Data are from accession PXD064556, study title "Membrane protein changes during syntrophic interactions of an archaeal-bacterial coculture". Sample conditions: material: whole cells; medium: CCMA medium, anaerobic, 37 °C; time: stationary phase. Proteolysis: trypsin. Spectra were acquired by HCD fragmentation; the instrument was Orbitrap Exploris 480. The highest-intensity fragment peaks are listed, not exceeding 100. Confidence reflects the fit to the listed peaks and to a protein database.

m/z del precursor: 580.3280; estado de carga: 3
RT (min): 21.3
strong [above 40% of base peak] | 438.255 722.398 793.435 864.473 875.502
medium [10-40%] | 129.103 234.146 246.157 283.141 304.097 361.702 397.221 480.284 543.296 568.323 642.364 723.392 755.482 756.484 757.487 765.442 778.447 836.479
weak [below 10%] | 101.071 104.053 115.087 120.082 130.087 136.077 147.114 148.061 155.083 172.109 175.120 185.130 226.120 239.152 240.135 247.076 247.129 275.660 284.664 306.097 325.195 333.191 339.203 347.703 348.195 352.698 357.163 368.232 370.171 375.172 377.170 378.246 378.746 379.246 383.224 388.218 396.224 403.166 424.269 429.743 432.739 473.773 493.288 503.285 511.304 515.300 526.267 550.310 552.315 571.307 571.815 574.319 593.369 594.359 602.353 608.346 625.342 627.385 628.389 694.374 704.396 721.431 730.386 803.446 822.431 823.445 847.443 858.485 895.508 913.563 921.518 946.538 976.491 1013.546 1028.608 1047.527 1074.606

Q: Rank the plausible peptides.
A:
1. RPAVSGPGAAPGQIFVSK | confident

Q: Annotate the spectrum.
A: imm. Q (101.071) | imm. F (120.082) | y(1)-H2O (129.103) | y(1)-NH3 (130.087) | y(1) (147.114) | GP internal (155.083) | PGA internal (226.120) | y(2) (234.146) | AAP internal (240.135) | b(6)-H2O²⁺ (275.660) | PGQ internal (283.141) | b(6)²⁺ (284.664) | b(7)²⁺ (333.191) | b(8)-H2O²⁺ (352.698) | b(8)²⁺ (361.702) | b(9)-H2O²⁺ (388.218) | PGQI internal (396.224) | b(9)²⁺ (397.221) | b(4) (424.269) | y(8)-NH3²⁺ (429.743) | b(10)²⁺ (432.739) | y(8)²⁺ (438.255) | y(9)²⁺ (473.773) | y(4) (480.284) | b(5)-H2O (493.288) | b(5) (511.304) | PGQIF internal (543.296) | b(6)-H2O (550.310) | b(6) (568.323) | precursor-H2O³⁺ (574.319) | y(5) (593.369) | PGQIFV internal (642.364) | y(6) (721.431) | b(8) (722.398) | a(9) (765.442) | y(7) (778.447) | b(9) (793.435) | a(10) (836.479) | b(10)-NH3 (847.443) | b(10) (864.473) | y(8) (875.502) | y(9) (946.538) | y(11) (1074.606)

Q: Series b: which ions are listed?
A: b4, b5, b6, b7, b8, b9 and b10.